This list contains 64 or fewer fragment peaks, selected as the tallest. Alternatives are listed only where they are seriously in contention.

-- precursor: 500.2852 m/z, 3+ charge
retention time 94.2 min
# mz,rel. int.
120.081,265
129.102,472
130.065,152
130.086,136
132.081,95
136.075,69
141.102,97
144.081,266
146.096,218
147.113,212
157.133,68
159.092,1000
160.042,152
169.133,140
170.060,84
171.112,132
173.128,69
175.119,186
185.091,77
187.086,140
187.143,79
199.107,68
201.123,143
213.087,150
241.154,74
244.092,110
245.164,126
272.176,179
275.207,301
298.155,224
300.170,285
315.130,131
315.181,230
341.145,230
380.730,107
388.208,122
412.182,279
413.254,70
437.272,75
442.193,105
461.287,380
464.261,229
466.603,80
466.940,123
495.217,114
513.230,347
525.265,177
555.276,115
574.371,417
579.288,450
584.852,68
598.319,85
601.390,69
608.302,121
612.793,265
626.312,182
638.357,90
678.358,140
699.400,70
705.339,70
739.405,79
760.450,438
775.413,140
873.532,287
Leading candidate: TPDQAILWLWKK
Confidence in the match: very strong, 99%
Formula: C73H111N17O17 | Calculated mass: 1497.8344 Da | Precursor mass error: -0.4 ppm | Intensity explained: 54% | From protein: Sulfhydryl oxidase 2 (QSOX2, Q6ZRP7) | Species: Homo sapiens | Precursor neutral mass: 1497.834 Da
Identified fragments: imm W = 159.092, y1-H2O = 129.102, y5 = 760.450, y4 = 574.371, y3 = 461.287, b5 = 513.230, y2 = 275.207, y6 = 873.532, int(PDQA) = 412.182, int(PDQ) = 341.145, y1 = 147.113, b6 = 626.312, int(PDQAI) = 525.265, y1-NH3 = 130.086, a2 = 171.112, int(DQA) = 315.130, y11(3+) iso1 = 466.940, b6-H2O = 608.302, b5-H2O = 495.217, y5(2+) = 380.730, b4 = 442.193, a6 = 598.319, y11(3+) = 466.603, b7 = 739.405, y6(2+) = 437.272, int(ILW) = 413.254, y11(2+) = 699.400, y9-NH3(2+) = 584.852, b2 = 199.107

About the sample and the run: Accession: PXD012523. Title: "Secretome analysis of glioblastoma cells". Sample organism: Homo sapiens. Proteolytic enzyme: trypsin. Instrument = Q Exactive; fragmentation = HCD.